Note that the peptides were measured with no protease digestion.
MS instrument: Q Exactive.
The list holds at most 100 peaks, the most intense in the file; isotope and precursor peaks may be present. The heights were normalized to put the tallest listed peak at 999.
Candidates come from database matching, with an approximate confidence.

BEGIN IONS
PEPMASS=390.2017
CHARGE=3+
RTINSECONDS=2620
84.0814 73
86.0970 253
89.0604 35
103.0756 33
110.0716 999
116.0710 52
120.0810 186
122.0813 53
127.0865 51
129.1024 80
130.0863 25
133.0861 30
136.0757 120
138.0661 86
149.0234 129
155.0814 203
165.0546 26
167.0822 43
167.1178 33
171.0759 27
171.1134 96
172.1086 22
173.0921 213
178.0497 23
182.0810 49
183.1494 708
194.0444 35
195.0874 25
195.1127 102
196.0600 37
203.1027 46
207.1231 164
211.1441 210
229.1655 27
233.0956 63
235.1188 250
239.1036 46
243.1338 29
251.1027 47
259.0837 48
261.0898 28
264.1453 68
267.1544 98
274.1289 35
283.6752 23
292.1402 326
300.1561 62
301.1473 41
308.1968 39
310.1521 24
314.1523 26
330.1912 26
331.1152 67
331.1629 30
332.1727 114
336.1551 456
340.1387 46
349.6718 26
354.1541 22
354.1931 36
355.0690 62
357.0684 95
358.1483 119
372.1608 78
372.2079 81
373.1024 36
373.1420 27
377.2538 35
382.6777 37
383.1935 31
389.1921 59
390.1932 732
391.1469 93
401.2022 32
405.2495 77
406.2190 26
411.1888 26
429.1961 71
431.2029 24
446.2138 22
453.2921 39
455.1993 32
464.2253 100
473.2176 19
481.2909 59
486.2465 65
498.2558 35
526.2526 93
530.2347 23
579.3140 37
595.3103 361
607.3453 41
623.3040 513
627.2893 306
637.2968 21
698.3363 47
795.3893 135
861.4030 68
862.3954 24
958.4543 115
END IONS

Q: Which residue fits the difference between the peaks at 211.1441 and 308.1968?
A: The gap comes to 97.0527. The residue that fits is proline (P), residue mass 97.0528.

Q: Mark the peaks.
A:
182.08,y1+
239.10,y2+
336.16,y3+
473.22,y4+
530.23,y5+
627.29,y6+
382.68,y7++
861.40,y8+
431.20,y8++
958.45,y9+
211.14,b2+
308.20,b3+
405.25,b4+
183.15,a2+
377.25,a4+
292.14,internal-HPG
332.17,internal-PPH
389.19,internal-PHPG
429.20,internal-HPGH
446.21,internal-PGHPG
486.25,internal-PPHPG
526.25,internal-PHPGH
623.30,internal-PPHPGH
86.10,immonium L/I
110.07,immonium H
136.08,immonium Y

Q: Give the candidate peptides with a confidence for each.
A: PLPPHPGHPGY [0.99]

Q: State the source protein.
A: Amelogenin, X isoform (AMELX, Q99217), residues 18 to 28; the same sequence is also encoded elsewhere (other genes: 1).

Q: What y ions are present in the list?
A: y1, y2, y3, y4, y5, y6, y7, y8 and y9.

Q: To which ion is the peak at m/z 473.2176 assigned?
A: m/z 473.2176 is due to y4+, that is, the last 4 residues (HPGY), charge 1+.